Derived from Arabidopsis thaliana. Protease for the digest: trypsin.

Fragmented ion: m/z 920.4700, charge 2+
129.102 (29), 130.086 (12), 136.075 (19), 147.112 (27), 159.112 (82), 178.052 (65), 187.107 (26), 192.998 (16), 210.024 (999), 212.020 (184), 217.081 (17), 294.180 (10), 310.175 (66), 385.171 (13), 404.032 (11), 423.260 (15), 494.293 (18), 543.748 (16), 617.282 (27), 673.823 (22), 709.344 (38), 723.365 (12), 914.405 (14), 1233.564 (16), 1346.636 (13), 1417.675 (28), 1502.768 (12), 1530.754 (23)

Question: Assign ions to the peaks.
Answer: 147.112: y1 +K, 310.175: y2 +Y, 423.260: y3 +I, 494.293: y4 +A, 914.405: b7, 543.748: b9^2 +AT, 1233.564: b10 +F, 617.282: b10^2, 1346.636: b11 +I, 673.823: b11^2, 1417.675: b12 +A, 709.344: b12^2, 1530.754: b13 +I, 129.102: y1-H2O, 130.086: y1-NH3, 1502.768: a13, 136.075: Y immonium

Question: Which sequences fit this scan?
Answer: NDIHRYDATFIAIYK
How sure: 0.99

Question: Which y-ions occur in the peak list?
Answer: y1, y2, y3 and y4.

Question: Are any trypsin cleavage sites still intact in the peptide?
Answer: The missed-cleavage count is 1, with no cut after R5.

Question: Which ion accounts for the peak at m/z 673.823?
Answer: m/z 673.823 is due to b11^2, that is, the first 11 residues (NDIHRYDATFI), charge 2+.

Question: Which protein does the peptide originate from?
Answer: UTP:RNA uridylyltransferase 1 (URT1, O64642), residues 429 to 443 (shared; other genes: 3).